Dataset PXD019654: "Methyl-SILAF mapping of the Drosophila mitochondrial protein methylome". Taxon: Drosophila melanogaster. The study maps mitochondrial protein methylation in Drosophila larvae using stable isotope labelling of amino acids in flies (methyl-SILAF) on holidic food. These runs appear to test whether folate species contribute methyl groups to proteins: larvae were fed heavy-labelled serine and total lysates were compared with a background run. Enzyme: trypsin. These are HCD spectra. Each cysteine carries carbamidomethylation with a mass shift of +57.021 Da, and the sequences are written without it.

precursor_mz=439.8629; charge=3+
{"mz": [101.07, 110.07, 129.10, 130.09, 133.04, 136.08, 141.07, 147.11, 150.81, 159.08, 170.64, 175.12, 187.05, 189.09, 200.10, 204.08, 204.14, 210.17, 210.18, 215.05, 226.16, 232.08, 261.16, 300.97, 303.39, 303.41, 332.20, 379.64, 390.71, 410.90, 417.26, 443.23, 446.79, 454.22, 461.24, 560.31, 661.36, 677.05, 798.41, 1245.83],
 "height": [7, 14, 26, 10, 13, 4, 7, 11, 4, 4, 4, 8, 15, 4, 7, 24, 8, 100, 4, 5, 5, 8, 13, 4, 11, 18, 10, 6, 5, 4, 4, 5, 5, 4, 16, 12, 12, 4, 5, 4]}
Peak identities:
mz,ion
101.07,immonium Q
110.07,immonium H
129.10,y(1)-H2O
130.09,y(1)-NH3
133.04,a(1)
147.11,y(1)
204.08,a(2)
204.14,y(2)
232.08,b(2)
261.16,y(3)
332.20,y(4)
379.64,b(6)²⁺
390.71,y(8)-H2O²⁺
443.23,y(5)-H2O
461.24,y(5)
560.31,y(6)
661.36,y(7)
798.41,y(8)
Candidate: CAQCHTVEAGGK
Reliability: 99%
Molecular formula: C51H84N18O19S2 | Precursor mass error: +5.1 ppm | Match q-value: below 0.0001 | Measured neutral mass: 1316.567 Da | Residues the ladder does not order: C1-A2, Q3-C4